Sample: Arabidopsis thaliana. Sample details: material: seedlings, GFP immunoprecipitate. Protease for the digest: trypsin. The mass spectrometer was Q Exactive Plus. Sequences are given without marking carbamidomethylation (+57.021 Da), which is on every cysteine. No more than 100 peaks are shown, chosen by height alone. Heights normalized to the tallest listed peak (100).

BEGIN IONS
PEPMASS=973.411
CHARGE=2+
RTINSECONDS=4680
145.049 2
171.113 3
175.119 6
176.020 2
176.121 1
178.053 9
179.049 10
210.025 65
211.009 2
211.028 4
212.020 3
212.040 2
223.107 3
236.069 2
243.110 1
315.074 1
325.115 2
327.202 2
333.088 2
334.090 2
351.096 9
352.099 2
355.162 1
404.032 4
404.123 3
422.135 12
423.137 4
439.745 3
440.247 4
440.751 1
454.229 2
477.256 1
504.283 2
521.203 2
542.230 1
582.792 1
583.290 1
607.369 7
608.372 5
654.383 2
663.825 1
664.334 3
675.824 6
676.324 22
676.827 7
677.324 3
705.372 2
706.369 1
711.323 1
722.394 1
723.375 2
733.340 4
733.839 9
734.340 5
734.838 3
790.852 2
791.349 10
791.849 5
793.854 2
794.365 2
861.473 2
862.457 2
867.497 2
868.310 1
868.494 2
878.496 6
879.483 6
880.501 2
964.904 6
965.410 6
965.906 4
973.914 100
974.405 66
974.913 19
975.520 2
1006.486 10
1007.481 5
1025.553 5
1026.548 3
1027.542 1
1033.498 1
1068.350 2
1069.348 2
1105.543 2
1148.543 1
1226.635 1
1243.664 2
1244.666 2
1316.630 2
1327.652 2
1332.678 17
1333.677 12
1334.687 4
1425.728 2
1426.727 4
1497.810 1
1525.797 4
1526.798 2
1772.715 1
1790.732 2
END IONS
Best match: SYDDDGENGDGVDLYRR
Confidence in the match: firm, 99%
Modifications: none; Formula: C79H116N24O34; Theoretical neutral mass: 1944.8086 Da; Share of listed intensity explained: 12%; Backbone bonds with an ion: 8 of 16; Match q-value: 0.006; Protein's organism: Arabidopsis thaliana; Precursor neutral mass: 1944.807 Da
Marked peaks:
175.12 y1
176.12 y1 iso1
223.11 a2
477.26 y3-NH3
582.79 y10^2
583.29 y10^2 iso1
607.37 y4
608.37 y4 iso1
675.82 y12^2
705.37 y5-NH3
706.37 y5-NH3 iso1
722.39 y5
733.34 y13^2
790.85 y14^2
861.47 y7-NH3
878.50 y7
964.90 parent-NH3^2
965.41 parent-NH3^2 iso1
965.91 parent-NH3^2 iso2
1033.50 y9-NH3
1068.35 b10
1069.35 b10 iso1